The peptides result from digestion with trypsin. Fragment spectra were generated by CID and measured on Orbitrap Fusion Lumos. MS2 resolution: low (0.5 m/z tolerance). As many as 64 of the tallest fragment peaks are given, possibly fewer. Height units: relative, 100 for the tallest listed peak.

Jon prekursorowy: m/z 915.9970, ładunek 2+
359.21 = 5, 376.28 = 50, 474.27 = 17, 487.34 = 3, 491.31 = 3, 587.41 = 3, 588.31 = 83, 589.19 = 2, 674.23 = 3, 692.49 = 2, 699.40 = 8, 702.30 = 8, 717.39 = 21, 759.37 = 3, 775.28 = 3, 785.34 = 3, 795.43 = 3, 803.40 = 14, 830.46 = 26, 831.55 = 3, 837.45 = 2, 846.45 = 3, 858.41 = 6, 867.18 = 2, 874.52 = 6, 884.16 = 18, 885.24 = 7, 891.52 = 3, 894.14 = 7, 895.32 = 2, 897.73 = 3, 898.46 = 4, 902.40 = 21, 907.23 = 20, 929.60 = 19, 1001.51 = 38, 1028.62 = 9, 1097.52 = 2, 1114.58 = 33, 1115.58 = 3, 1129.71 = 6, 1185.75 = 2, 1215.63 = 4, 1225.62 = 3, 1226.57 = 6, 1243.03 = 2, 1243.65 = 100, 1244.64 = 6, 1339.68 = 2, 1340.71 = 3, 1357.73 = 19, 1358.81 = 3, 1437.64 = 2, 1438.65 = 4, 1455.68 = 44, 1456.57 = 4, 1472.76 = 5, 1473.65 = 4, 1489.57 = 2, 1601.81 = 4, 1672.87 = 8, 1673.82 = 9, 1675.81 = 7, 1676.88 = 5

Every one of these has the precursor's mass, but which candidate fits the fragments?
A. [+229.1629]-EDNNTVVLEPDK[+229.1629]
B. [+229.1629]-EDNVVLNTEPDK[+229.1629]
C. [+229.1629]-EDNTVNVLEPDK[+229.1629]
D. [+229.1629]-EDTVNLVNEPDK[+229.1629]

A, i.e. [+229.1629]-EDNNTVVLEPDK[+229.1629].

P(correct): 0.99
Assignments:
  376.28 y1
  474.27 b2
  491.31 y2
  588.31 y3 or b3
  674.23 a4
  699.40 y4-H2O
  702.30 b4
  717.39 y4
  775.28 a5
  785.34 b5-H2O
  803.40 b5
  830.46 y5
  831.55 y5 isotope
  874.52 a6
  902.40 b6
  907.23 precursor-H2O++
  929.60 y6
  1001.51 b7
  1028.62 y7
  1097.52 b8-NH3
  1114.58 b8
  1115.58 b8 isotope
  1129.71 y8
  1215.63 a9
  1226.57 b9-NH3
  1243.65 y9 or b9
  1339.68 y10-H2O
  1357.73 y10
  1358.81 y10 isotope
  1437.64 b11-H2O
  1438.65 b11-NH3
  1455.68 b11
  1456.57 b11 isotope
  1472.76 y11
  1473.65 y11 isotope